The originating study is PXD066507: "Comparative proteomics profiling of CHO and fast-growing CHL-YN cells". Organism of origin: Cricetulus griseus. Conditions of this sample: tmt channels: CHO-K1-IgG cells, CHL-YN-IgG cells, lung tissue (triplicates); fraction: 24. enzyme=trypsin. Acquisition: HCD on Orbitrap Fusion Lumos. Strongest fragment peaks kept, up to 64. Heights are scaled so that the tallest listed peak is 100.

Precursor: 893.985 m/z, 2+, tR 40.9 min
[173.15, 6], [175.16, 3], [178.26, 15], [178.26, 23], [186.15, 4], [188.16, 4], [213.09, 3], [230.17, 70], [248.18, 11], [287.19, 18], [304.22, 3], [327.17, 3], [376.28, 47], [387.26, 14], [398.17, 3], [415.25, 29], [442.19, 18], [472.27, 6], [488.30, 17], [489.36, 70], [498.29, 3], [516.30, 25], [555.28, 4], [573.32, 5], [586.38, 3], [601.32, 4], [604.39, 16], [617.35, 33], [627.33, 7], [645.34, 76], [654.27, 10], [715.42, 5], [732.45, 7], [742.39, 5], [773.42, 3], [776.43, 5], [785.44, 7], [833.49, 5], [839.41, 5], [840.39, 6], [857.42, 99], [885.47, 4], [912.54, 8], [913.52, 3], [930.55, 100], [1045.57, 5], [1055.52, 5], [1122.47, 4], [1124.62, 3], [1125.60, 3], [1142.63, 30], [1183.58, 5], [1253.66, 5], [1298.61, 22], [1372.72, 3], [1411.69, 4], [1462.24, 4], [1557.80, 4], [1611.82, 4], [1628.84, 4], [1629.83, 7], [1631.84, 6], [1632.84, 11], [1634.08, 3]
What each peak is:
y1: 376.28
y2: 489.36
y3: 604.39
y4: 732.45
y5: 833.49
y6: 930.55
y7: 1045.57
y8: 1142.63
y10: 1372.72
b1: 287.19
b2: 415.25
b3: 516.30
b4: 645.34
b5: 742.39
b6: 857.42
b8: 1055.52
b9: 1183.58
b10: 1298.61
b11: 1411.69
y3-H2O: 586.38
y4-NH3: 715.42
y6-H2O: 912.54
y6-NH3: 913.52
y8-H2O: 1124.62
y8-NH3: 1125.60
y9-H2O: 1253.66
b3-H2O: 498.29
b4-H2O: 627.33
b6-H2O: 839.41
b6-NH3: 840.39
a2: 387.26
a3: 488.30
a4: 617.35
p-NH3²⁺: 885.47
int. PD: 213.09
int. PTQ: 327.17
int. DPTQ: 442.19
int. PTQDI: 555.28
int. PDPTQD: 654.27
whole tag: 230.17
Assignment: [TMT6plex]-GQTEPDPTQDIK[TMT6plex] 99%
Modifications: a TMT 6/10/11-plex tag on the N-terminus and a TMT 6/10/11-plex tag on K12
Molecular formula: C71[13C]8H129N17[15N]2O27
Calculated mass: 1785.9514 Da
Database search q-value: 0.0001
Residues the ladder does not order: none